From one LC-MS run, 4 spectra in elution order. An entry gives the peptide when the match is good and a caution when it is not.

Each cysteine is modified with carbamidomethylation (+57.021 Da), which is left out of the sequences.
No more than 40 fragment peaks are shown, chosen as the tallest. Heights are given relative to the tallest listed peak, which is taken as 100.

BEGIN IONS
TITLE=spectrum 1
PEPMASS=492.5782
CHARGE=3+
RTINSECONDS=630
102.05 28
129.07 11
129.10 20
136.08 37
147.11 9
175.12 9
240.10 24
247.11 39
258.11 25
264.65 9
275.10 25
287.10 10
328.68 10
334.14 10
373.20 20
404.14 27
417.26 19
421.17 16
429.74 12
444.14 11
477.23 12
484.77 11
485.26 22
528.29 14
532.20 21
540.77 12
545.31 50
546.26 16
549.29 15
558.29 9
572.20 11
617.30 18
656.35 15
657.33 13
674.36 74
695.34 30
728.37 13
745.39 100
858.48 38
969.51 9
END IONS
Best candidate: S[-18.0106]QYEQLAEQNRK 0.45; alternatively SQYE[-18.0106]QLAEQNRK 0.40; alternatively another sequence or form 0.15
Measured neutral mass: 1474.713 Da
Peak annotations (top candidate): 102.05: imm. E, 129.10: y1-18, 136.08: imm. Y, 147.11: y1, 240.10: internal EQ-18, 258.11: internal EQ, 264.65: y4-17(2+), 328.68: y5-18(2+), 373.20: y6(2+), 417.26: y3, 421.17: internal QYE, 429.74: y7(2+), 484.77: y8-18(2+), 485.26: y8-17(2+), 528.29: y4-17, 545.31: y4, 549.29: y9-18(2+), 558.29: y9(2+), 656.35: y5-18, 657.33: y5-17, 674.36: y5, 695.34: y11-17(2+), 728.37: y6-17, 745.39: y6, 858.48: y7, 969.51: y8-17

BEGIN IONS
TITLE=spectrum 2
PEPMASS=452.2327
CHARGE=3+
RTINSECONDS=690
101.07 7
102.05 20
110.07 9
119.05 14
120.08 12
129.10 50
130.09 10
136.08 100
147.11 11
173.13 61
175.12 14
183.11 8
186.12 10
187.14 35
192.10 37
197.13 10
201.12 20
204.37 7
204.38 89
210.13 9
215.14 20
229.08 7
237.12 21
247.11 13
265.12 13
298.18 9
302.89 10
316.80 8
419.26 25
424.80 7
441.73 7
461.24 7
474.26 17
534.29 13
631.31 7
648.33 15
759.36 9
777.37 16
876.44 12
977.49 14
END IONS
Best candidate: YTLTVENN[+0.9840]SGKK 0.98
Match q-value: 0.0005; Measured neutral mass: 1353.676 Da
Peak annotations: 102.05: imm. E, 129.10: y1-18, 130.09: y1-17, 136.08: imm. Y, 147.11: y1, 210.13: y4(2+), 237.12: a2, 247.11: b2-18, 265.12: b2, 419.26: y4, 461.24: b4-18, 534.29: y5, 631.31: y6-17, 648.33: y6, 759.36: y7-18, 777.37: y7, 876.44: y8, 977.49: y9

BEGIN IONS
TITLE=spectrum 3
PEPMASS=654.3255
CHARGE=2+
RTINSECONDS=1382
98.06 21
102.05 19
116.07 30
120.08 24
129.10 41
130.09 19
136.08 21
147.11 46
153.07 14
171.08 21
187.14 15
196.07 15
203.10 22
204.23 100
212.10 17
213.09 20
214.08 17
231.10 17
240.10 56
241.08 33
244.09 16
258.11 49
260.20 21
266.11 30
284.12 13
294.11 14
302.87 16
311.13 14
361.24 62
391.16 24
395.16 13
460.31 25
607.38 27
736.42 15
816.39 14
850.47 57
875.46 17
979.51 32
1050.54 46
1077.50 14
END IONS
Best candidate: PCAENEFVTLK 0.90
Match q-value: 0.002; Measured neutral mass: 1306.636 Da
Peak annotations: 102.05: imm. E, 120.08: imm. F, 129.10: y1-18, 130.09: y1-17, 147.11: y1, 260.20: y2, 361.24: y3, 391.16: internal NEF, 460.31: y4, 607.38: y5, 736.42: y6, 850.47: y7, 979.51: y8, 1050.54: y9

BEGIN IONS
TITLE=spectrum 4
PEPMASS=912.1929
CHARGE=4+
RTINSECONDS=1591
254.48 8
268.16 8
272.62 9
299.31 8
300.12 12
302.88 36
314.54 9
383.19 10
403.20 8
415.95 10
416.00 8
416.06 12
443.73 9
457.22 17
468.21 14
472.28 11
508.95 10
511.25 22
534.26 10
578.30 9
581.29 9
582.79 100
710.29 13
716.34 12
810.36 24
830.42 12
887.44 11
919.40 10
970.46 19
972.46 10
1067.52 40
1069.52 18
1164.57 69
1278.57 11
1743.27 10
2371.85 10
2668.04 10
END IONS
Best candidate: AM[+15.9949]AINAAGIGPPSEPSDPAVAGDPIYPPGPPSCPEVK isolated at M+3 0.60; alternatively another sequence or form 0.40
Measured neutral mass: 3644.742 Da (M+3 peak)
Peak annotations: 268.16: internal IGP, 300.12: internal PSD, 383.19: internal DPAV, 403.20: b4, 457.22: y8(2+), 468.21: internal PSDPA, 472.28: y4, 511.25: internal PAVAGD, 534.26: y10(2+), 582.79: y11(2+), 716.34: b8, 970.46: y9, 1067.52: y10, 1164.57: y11

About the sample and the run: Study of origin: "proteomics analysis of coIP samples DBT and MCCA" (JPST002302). The sample was sourced from Mus musculus. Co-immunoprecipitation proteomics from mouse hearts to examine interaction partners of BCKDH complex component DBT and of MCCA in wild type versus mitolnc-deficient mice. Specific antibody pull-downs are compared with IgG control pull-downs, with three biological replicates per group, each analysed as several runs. The sample: genotype: wild type; treatment: anti-MCCA antibody pull-down. The enzyme used for digestion was trypsin. Acquisition details: instrument Q Exactive, fragmentation HCD.